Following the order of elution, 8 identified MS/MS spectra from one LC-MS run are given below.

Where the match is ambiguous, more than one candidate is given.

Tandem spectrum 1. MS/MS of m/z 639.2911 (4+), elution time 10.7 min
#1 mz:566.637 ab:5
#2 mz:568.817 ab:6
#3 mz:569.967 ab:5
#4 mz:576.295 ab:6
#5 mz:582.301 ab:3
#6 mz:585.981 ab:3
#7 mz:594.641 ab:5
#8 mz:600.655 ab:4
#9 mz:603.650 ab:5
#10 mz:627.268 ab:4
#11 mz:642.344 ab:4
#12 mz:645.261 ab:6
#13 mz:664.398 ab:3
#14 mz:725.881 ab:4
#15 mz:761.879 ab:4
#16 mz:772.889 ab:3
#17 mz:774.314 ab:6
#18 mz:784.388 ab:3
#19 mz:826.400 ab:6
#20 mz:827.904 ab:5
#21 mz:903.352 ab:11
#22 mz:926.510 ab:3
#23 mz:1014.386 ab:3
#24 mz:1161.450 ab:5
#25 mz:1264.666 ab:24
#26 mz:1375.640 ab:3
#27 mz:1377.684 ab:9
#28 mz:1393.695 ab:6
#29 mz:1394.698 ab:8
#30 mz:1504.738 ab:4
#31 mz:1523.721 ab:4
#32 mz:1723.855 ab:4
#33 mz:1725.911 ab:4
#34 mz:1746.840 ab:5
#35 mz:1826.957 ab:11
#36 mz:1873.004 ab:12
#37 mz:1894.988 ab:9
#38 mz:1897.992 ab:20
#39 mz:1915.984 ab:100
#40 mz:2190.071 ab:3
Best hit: KEEEEEEEEEEGASKEVTKKTS
Probability correct: 90%
Mass error: -3.9 ppm; Share of listed intensity explained: 26%; Bond coverage: 6 of 21
Labelled peaks: 1264.666 y12 | 903.352 b7 | 1394.698 y13+i | 774.314 b6 | 1393.695 y13 | 826.400 y15^2 | 645.261 b5 | 1161.450 b9 | 627.268 b5-H2O | 1504.738 y14-H2O | 761.879 y14^2 | 1014.386 b8-H2O

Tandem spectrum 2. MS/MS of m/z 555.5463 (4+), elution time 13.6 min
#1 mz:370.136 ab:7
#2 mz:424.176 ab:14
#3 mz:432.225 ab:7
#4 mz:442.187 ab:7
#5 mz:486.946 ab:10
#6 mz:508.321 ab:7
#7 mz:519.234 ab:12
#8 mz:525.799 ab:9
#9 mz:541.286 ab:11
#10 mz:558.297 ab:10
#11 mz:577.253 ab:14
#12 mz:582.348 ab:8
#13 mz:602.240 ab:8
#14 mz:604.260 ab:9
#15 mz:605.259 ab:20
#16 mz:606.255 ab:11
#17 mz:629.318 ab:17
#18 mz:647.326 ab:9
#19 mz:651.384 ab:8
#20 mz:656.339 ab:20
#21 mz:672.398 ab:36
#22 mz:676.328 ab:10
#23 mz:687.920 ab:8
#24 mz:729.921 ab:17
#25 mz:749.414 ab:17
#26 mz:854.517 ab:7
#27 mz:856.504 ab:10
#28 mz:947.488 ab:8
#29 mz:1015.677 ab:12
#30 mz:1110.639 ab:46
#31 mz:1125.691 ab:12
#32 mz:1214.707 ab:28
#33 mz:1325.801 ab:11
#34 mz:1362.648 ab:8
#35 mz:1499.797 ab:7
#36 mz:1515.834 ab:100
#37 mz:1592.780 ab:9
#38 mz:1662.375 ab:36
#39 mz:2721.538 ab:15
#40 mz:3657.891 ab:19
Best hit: (-17.03)-QKDSYVGDEAQSKRGILTLK
Probability correct: 90%
Mass error: -1.5 ppm; Share of listed intensity explained: 50%; Bond coverage: 7 of 19
Labelled peaks: 1515.834 y14 | 672.398 y12^2 | 1214.707 y11 | 605.259 b5 | 729.921 y13^2 | 749.414 y14-H2O^2 | 424.176 b4-H2O | 577.253 a5 | 1125.691 y10-H2O | 1015.677 y9 | 606.255 b5+i | 1325.801 y12-H2O | 486.946 y13^3 | 508.321 y9^2 | 442.187 b4

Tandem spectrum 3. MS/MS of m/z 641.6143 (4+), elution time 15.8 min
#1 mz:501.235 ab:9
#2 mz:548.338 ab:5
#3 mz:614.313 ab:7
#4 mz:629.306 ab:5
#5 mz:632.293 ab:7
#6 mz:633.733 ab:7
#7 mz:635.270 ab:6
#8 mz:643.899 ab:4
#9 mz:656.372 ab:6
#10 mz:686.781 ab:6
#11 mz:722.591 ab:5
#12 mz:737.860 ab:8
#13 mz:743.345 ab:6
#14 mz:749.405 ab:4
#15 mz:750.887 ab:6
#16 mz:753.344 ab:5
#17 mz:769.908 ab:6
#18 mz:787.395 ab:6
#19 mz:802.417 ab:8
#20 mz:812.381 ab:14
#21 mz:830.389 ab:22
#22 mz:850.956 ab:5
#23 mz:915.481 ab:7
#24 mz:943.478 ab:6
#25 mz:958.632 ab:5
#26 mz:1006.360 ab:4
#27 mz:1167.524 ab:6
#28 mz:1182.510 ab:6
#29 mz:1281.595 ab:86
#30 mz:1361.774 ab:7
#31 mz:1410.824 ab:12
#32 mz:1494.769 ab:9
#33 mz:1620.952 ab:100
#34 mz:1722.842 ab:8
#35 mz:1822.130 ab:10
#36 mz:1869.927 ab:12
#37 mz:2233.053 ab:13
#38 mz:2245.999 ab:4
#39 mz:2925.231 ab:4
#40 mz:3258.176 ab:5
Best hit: RETNLESLPLVDTHSKRTLLIK
Probability correct: 90%
Mass error: -8.3 ppm; Share of listed intensity explained: 43%; Bond coverage: 9 of 21
Labelled peaks: 1620.952 y14 | 830.389 b7 | 812.381 b7-H2O | 1410.824 y12 | 501.235 b4 | 915.481 a8 | 614.313 b5 | 743.345 b6 | 656.372 y11^2 | 943.478 b8 | 958.632 y8 | 548.338 y9^2

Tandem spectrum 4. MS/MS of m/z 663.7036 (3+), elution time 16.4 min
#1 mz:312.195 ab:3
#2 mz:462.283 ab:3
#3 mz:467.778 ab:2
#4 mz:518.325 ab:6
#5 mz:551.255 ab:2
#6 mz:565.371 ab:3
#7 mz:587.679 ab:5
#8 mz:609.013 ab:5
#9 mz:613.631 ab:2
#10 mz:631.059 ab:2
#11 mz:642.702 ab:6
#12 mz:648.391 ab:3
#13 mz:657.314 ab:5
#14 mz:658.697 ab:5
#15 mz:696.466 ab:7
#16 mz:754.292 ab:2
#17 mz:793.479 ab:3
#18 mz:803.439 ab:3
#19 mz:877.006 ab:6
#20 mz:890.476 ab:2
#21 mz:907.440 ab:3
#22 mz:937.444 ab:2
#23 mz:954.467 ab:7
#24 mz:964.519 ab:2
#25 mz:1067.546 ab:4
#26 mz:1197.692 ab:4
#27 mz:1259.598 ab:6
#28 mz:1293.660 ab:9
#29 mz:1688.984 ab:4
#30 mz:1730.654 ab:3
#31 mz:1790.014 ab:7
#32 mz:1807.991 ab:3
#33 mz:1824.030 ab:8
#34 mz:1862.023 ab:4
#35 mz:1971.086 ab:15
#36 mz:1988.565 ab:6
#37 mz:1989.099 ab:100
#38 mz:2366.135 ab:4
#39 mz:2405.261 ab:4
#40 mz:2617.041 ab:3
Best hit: KAVGKVIPELNGKLTGM(+15.99)AF
Probability correct: 90%
Mass error: -12.0 ppm; Share of listed intensity explained: 60%; Bond coverage: 6 of 18
Labelled peaks: 1989.099 p | 1293.660 y12 | 1824.030 b18 | 1790.014 y17 | 954.467 y9 | 696.466 b7 | 877.006 b17^2 | 518.325 b10^2 | 1688.984 b17-CH4SO | 1067.546 y10 | 565.371 b6-H2O | 890.476 y9-CH4SO | 937.444 y9-NH3

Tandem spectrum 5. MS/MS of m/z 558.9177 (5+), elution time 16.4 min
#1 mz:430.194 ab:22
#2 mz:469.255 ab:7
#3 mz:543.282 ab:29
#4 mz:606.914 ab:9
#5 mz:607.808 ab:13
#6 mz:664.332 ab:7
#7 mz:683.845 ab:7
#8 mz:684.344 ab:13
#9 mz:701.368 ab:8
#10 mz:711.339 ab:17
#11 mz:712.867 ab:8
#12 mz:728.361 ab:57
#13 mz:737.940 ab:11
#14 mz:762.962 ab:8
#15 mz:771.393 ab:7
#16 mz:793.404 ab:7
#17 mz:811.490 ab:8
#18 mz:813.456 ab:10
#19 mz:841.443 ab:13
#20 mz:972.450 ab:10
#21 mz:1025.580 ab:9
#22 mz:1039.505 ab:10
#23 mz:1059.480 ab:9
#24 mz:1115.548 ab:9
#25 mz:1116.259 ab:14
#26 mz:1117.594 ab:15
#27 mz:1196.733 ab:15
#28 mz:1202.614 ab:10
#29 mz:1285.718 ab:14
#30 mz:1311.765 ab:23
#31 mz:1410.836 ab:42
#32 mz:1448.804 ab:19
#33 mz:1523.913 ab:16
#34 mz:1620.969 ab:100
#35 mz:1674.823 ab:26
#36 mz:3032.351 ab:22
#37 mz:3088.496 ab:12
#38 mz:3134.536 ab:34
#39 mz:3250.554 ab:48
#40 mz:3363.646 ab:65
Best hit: NLRETNLESLPLVDTHSKRTLLIK
Probability correct: 90%
Mass error: -8.7 ppm; Share of listed intensity explained: 39%; Bond coverage: 7 of 23
Labelled peaks: 1620.969 y14 | 728.361 b6 | 1410.836 y12 | 1311.765 y11 | 711.339 b6-NH3 | 1523.913 y13 | 1196.733 y10 | 841.443 b7 | 1039.505 b9-H2O | 813.456 a7

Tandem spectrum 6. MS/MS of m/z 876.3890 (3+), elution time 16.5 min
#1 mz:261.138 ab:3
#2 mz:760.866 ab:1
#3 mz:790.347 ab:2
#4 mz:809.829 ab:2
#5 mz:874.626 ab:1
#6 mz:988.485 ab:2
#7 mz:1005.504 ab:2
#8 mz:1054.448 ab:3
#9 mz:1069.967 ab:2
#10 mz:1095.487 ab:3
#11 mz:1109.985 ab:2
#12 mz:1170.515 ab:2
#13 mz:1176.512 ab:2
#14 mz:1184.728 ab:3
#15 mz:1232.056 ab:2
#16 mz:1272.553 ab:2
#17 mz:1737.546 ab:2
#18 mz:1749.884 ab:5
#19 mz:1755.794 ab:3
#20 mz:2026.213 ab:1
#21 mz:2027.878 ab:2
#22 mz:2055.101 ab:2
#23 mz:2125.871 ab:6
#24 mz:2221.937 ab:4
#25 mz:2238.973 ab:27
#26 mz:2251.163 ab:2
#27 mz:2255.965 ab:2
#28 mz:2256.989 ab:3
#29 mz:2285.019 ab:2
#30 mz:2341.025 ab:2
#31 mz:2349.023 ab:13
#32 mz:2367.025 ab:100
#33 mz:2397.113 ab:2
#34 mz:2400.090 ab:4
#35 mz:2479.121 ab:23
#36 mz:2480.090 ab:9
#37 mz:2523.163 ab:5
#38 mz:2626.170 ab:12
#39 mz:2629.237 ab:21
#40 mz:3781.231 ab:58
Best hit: EVISDEHGIDPTGTYHGDSDLQLE
Probability correct: 90%
Mass error: -8.3 ppm; Share of listed intensity explained: 49%; Bond coverage: 6 of 23
Labelled peaks: 2367.025 b22 | 2238.973 b21 | 2349.023 b22-H2O | 2480.090 b23 | 2125.871 b20 | 261.138 y2 | 1095.487 b10 | 1054.448 b20-H2O^2 | 1232.056 b23-NH3^2 | 1176.512 y10

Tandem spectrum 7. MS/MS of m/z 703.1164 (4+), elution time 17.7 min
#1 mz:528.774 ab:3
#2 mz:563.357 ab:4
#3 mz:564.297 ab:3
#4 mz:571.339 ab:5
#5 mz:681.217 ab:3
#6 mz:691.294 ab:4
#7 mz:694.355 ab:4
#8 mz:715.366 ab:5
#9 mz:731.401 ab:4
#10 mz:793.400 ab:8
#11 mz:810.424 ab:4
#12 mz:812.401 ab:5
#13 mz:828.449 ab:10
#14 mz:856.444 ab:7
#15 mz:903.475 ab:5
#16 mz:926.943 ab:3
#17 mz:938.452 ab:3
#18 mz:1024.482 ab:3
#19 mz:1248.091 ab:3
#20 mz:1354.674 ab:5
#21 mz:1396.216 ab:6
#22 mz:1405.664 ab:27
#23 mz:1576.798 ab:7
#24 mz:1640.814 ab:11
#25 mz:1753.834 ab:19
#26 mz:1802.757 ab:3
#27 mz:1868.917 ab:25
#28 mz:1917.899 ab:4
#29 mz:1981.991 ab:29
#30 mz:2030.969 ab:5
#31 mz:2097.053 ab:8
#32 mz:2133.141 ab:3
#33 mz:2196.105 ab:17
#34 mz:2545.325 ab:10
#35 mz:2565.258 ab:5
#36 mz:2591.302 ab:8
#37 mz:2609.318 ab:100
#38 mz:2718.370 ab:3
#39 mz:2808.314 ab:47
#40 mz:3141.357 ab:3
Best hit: TVGNNKTLLDIDNTRM(+15.99)TLDDFRIK
Probability correct: 90%
Mass error: -2.7 ppm; Share of listed intensity explained: 64%; Bond coverage: 10 of 23
Labelled peaks: 2609.318 y22 | 1981.991 y16 | 1868.917 y15 | 1753.834 y14 | 2196.105 y18 | 1640.814 y13 | 828.449 b8 | 2545.325 y22-CH4SO | 2591.302 y22-H2O | 793.400 y6 | 1576.798 y13-CH4SO | 812.401 y13-NH3^2 | 715.366 b7 | 1354.674 y23^2 | 903.475 y23^3 | 810.424 b8-H2O | 563.357 y4 | 528.774 b10^2

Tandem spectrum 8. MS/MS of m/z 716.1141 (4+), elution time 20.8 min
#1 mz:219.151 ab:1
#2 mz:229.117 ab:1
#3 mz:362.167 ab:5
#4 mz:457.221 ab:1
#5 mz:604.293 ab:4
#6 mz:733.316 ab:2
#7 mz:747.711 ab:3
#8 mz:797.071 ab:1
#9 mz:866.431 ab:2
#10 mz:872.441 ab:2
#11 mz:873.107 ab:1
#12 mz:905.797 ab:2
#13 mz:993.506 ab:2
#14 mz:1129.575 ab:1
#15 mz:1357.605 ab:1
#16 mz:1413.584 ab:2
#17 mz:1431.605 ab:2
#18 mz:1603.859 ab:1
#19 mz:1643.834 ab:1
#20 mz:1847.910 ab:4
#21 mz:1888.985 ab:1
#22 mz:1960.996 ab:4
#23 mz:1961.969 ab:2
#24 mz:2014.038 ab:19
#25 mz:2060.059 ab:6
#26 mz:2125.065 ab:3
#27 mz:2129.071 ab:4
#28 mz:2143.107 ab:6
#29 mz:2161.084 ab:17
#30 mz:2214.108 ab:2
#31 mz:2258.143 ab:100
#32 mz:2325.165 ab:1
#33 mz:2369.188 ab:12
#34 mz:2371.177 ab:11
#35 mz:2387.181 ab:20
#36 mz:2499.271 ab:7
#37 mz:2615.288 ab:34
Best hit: FVDLEPTVIDEVRTGTYRQLFHPE
Probability correct: 90%
Mass error: -4.3 ppm; Share of listed intensity explained: 77%; Bond coverage: 11 of 23
Labelled peaks: 2258.143 y19 | 2615.288 y22 | 2387.181 y20 | 2161.084 y18 | 2369.188 y20-H2O | 2143.107 y18-H2O | 2060.059 y17 | 362.167 b3 | 1960.996 y16 | 604.293 b5 | 1847.910 y15 | 1961.969 y16+i | 872.441 y22^3 | 873.107 b22^3 | 457.221 int(VDLE) | 1603.859 y13 | 229.117 int(DL) | 1129.575 b10 | 219.151 a2

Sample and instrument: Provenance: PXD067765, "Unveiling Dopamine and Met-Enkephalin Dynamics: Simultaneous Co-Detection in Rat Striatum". organism=Rattus norvegicus. The sample: material: striatal slice releasate; extract: C18 microbead capture. The peptides were analyzed without enzymatic digestion. The experiment used timsTOF Pro 2 as its mass spectrometer.